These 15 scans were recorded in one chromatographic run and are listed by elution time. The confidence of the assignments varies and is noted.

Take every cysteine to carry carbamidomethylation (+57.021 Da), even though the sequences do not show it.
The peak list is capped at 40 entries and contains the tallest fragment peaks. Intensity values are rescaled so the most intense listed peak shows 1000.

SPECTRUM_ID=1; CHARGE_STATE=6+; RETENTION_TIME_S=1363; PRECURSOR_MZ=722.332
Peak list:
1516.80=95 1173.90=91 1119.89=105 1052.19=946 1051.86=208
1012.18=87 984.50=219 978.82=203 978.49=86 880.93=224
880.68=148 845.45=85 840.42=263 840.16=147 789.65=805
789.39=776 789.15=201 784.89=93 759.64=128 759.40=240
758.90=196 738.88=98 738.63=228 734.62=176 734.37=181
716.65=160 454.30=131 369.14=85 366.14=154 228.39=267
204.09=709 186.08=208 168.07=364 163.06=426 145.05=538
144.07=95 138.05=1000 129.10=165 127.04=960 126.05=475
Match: unidentified

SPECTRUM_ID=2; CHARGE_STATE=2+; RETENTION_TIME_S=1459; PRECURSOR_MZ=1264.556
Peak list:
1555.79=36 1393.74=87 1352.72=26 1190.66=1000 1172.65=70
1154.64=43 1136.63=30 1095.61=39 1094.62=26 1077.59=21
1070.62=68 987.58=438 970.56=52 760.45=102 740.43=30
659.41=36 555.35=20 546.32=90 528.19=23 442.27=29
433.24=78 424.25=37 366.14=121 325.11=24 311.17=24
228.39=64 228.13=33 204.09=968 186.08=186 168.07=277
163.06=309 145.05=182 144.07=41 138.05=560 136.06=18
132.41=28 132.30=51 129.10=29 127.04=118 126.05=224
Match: NITIINATK plus an N-glycan of composition HexNAc2Hex7 (+1540.529 Da), site not determined
ID confidence: probable, 90%
Peaks accounted for: 1190.66 = Y1 | 204.09 = ox HexNAc | 138.05 = ox HexNAc fragment | 987.58 = Y0 | 168.07 = ox HexNAc-2H2O | 186.08 = ox HexNAc-H2O | 366.14 = ox HexHexNAc | 760.45 = y7 | 546.32 = y5 | 1393.74 = Y2 | 433.24 = y4 | 144.07 = ox HexNAc fragment | 424.25 = b4-H2O | 659.41 = y6 | 1555.79 = Y3 | 228.13 = b2 | 740.43 = b7 | 129.10 = y1-H2O | 442.27 = b4 | 311.17 = b3-H2O | 528.19 = ox Hex2HexNAc | 555.35 = b5

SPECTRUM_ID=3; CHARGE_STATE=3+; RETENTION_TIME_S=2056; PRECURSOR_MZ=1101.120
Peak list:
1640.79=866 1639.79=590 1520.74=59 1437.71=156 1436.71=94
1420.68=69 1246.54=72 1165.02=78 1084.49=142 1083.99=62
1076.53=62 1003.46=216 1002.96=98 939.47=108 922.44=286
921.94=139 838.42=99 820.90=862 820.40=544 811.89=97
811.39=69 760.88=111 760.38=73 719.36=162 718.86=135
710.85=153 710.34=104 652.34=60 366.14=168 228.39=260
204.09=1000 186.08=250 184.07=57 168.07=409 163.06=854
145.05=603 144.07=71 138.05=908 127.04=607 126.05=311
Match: VFN(+1864.63)HTWTVNYR
ID confidence: probable, 90%
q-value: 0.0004
Peaks accounted for: 204.09 = ox HexNAc | 138.05 = ox HexNAc fragment | 1640.79 = Y1 iso1 | 1639.79 = Y1 | 820.40 = y6-H2O | 168.07 = ox HexNAc-2H2O | 922.44 = y7-NH3 | 186.08 = ox HexNAc-H2O | 1003.46 = Y3 2+ iso1 | 366.14 = ox HexHexNAc | 719.36 = Y0 2+ iso1 | 1437.71 = Y0 iso1 | 1084.49 = Y4 2+ iso1 | 921.94 = Y2 2+ | 718.86 = Y0 2+ | 939.47 = y7 | 838.42 = y6 | 1002.96 = Y3 2+ | 1436.71 = Y0 | 1165.02 = Y5 2+ | 144.07 = ox HexNAc fragment | 1076.53 = y8 | 1083.99 = Y4 2+ | 652.34 = y5

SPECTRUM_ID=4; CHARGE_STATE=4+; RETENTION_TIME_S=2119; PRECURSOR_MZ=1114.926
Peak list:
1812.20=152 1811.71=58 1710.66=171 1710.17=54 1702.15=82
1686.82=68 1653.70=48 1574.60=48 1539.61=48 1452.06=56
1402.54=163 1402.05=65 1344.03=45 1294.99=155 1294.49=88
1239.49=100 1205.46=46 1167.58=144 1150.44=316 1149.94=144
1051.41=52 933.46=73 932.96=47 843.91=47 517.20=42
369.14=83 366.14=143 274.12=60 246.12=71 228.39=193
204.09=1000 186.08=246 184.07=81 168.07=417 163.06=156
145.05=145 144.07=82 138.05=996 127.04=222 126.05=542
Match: none found

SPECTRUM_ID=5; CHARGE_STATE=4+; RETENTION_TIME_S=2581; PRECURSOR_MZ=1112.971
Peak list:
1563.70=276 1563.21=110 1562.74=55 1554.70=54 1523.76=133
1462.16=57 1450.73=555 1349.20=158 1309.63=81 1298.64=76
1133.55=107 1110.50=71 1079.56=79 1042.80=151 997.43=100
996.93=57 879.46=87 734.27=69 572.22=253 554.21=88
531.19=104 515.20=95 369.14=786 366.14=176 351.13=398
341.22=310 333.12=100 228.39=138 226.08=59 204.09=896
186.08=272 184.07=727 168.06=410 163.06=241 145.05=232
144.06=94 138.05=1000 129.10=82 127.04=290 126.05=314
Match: no reliable match

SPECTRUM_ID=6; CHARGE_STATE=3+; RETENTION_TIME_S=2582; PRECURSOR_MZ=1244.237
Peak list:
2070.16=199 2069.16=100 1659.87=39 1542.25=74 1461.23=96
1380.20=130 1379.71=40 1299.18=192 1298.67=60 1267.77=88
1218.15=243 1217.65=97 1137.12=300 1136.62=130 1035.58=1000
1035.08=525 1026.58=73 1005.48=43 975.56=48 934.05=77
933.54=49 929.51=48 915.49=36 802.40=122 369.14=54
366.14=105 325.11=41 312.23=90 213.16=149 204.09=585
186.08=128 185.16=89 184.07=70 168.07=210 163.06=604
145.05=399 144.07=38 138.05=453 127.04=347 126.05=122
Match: VIVVTGLTNEKLPVNN(+1864.63)R
ID confidence: probable, 90%
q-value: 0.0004
Protein match: T-cell immunomodulatory protein (LOC118267005, A0A9R0EI96)
Peaks accounted for: 1035.58 = Y1 2+ iso1 | 204.09 = ox HexNAc | 1035.08 = Y1 2+ | 138.05 = ox HexNAc fragment | 1137.12 = Y2 2+ iso1 | 1218.15 = Y3 2+ iso1 | 168.07 = ox HexNAc-2H2O | 2070.16 = Y1 iso1 | 213.16 = b2 | 1136.62 = Y2 2+ | 186.08 = ox HexNAc-H2O | 366.14 = ox HexHexNAc | 2069.16 = Y1 | 1217.65 = Y3 2+ | 312.23 = b3 | 185.16 = a2 | 1267.77 = b12 | 934.05 = Y0 2+ iso1 | 1026.58 = b10 | 1298.67 = Y4 2+ | 933.54 = Y0 2+ | 1379.71 = Y5 2+ | 144.07 = ox HexNAc fragment

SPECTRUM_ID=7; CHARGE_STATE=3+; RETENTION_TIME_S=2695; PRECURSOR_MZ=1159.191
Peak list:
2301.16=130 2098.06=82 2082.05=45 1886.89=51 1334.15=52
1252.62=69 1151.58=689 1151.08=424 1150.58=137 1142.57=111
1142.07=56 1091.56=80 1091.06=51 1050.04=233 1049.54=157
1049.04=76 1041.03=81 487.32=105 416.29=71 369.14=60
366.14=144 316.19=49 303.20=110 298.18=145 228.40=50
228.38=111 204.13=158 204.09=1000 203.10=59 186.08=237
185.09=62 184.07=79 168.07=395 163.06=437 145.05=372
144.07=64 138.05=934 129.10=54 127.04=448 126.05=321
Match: TTLVDNNTWNNSHIALVGK with an N-glycan of composition HexNAc2Hex6 (+1378.476 Da) (unlocalised)
ID confidence: probable, 90%
Peaks accounted for: 204.09 = ox HexNAc | 138.05 = ox HexNAc fragment | 168.07 = ox HexNAc-2H2O | 186.08 = ox HexNAc-H2O | 1050.04 = Y0 2+ iso2 | 204.13 = y2 | 1049.54 = Y0 2+ iso1 | 298.18 = b3-H2O | 366.14 = ox HexHexNAc | 1150.58 = Y1 2+ | 303.20 = y3 | 487.32 = y5 | 1049.04 = Y0 2+ | 416.29 = y4 | 144.07 = ox HexNAc fragment | 185.09 = b2-H2O | 203.10 = b2 | 129.10 = y1-H2O | 316.19 = b3

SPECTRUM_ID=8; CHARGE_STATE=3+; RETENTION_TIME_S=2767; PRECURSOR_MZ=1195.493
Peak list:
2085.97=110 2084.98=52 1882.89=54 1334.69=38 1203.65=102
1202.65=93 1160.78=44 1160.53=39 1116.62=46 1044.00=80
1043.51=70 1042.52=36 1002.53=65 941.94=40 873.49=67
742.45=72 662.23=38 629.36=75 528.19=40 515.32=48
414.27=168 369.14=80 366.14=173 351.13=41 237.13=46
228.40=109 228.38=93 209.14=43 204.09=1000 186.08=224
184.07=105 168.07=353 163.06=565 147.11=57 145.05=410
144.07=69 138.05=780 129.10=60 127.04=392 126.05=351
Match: no peptide assigned

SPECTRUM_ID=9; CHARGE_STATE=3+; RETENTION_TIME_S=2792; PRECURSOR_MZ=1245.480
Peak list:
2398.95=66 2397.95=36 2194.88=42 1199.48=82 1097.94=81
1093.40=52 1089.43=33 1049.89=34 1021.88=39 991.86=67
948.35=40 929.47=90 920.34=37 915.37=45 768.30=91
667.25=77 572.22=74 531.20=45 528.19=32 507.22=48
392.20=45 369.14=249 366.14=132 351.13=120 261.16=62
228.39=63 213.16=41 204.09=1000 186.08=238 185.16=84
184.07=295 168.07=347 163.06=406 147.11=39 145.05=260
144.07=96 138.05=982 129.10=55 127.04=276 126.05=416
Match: no confident match

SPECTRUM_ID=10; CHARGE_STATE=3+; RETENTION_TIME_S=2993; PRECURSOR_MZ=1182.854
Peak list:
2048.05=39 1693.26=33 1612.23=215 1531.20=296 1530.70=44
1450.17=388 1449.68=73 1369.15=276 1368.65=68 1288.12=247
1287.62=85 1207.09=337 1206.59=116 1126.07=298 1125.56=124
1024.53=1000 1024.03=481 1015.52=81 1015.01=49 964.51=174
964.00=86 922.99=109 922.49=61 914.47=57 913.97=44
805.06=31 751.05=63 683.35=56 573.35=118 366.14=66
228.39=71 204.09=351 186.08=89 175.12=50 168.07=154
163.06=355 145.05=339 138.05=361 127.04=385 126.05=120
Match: unassigned

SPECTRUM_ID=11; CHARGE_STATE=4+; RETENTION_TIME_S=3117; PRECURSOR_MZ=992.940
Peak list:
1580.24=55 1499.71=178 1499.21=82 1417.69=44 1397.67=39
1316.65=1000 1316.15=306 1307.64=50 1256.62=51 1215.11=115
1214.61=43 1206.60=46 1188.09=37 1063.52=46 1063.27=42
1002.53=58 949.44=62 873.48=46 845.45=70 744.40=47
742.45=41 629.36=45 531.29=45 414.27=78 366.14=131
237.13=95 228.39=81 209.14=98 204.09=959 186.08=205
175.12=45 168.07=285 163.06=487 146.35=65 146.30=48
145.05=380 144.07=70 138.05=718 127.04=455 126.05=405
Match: none found

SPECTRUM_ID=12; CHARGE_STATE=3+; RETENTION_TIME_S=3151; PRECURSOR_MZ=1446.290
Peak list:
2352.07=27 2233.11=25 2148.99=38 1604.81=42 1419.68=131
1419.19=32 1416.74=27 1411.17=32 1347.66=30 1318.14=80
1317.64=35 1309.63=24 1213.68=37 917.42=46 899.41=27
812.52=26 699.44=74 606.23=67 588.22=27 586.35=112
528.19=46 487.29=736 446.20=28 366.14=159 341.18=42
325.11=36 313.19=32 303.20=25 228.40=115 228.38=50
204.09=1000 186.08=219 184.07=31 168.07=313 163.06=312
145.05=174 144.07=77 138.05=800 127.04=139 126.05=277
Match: SGPGFCPTIN(+1702.58)STSDGTNEILVPSGVK
ID confidence: probable, 90%
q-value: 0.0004
Peaks accounted for: 204.09 = ox HexNAc | 138.05 = ox HexNAc fragment | 487.29 = y5 | 168.07 = ox HexNAc-2H2O | 186.08 = ox HexNAc-H2O | 366.14 = ox HexHexNAc | 586.35 = y6 | 1318.14 = Y0 2+ iso1 | 144.07 = ox HexNAc fragment | 699.44 = y7 | 606.23 = b6 | 528.19 = ox Hex2HexNAc | 917.42 = b9 | 341.18 = internal VPSG | 1213.68 = y12 | 1317.64 = Y0 2+ | 1419.19 = Y1 2+ | 446.20 = b5 | 588.22 = b6-H2O | 899.41 = b9-H2O | 812.52 = y8 | 303.20 = y3

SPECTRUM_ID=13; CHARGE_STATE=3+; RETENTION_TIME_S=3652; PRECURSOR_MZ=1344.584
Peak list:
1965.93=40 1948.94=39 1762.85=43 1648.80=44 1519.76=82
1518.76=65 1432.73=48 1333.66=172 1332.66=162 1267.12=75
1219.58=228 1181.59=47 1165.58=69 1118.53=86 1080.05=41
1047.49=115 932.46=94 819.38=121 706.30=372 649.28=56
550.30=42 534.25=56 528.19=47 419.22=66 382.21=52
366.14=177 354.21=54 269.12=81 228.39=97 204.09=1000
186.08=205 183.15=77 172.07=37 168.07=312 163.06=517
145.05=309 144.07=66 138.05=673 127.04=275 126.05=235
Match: unknown

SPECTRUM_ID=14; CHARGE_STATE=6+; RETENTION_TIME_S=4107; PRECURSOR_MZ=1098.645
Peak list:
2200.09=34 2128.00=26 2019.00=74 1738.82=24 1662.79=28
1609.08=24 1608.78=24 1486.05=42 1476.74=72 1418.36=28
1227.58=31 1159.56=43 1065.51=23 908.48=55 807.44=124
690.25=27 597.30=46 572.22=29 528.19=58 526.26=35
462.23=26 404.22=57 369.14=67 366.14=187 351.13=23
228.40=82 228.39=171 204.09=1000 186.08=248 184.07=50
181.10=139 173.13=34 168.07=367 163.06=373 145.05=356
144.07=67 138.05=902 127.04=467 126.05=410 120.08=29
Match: unidentified

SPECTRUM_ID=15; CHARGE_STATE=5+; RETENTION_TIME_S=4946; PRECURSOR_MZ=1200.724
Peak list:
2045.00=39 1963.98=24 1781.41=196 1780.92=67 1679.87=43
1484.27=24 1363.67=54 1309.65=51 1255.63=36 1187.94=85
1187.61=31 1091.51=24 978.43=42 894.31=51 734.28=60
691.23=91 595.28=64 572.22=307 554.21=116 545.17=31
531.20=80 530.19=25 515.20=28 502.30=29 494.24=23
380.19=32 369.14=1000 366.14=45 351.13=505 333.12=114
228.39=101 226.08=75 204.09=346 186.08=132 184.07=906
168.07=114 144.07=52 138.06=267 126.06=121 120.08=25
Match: none found

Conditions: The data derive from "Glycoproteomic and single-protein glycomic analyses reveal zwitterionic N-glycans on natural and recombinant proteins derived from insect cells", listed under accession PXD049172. Species listed for the study: Spodoptera frugiperda and Trichoplusia ni. Sample details: strain: Sf9; material: whole cell lysate; medium: IPL-41 medium without additives; time: 4 days; extract: tryptic glycopeptides, IP-HILIC enriched; fraction: IP-HILIC fraction 35. Cleavage enzyme: trypsin. Mass spectrometer: Orbitrap Exploris 480.